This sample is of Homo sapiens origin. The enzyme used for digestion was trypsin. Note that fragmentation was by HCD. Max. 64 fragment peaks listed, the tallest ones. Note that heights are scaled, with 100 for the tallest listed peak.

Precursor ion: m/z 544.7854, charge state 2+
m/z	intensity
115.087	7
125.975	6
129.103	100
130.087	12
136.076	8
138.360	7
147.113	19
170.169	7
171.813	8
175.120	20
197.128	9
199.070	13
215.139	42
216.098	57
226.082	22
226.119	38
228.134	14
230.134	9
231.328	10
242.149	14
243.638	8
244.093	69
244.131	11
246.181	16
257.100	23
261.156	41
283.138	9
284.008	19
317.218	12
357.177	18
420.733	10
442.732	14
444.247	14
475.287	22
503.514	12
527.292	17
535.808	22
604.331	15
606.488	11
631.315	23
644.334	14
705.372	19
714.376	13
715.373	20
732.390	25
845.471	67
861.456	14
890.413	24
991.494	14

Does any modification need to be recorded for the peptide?
Yes, this peptide has deamidation on Q5.

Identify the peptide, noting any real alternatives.
NELQQ(deam)TINK
Confidence: 98%
Alternatives: none

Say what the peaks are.
ion	m/z
y1	147.11
y2	261.16
y4	475.29
y5	604.33
y6	732.39
y7	845.47
b2	244.09
b3	357.18
y1-H2O	129.10
y1-NH3	130.09
y2-NH3	244.13
y6-H2O	714.38
b2-H2O	226.08
a2	216.10
int. TI-H2O	197.13
int. TI	215.14
int. IN	228.13
int. LQ	242.15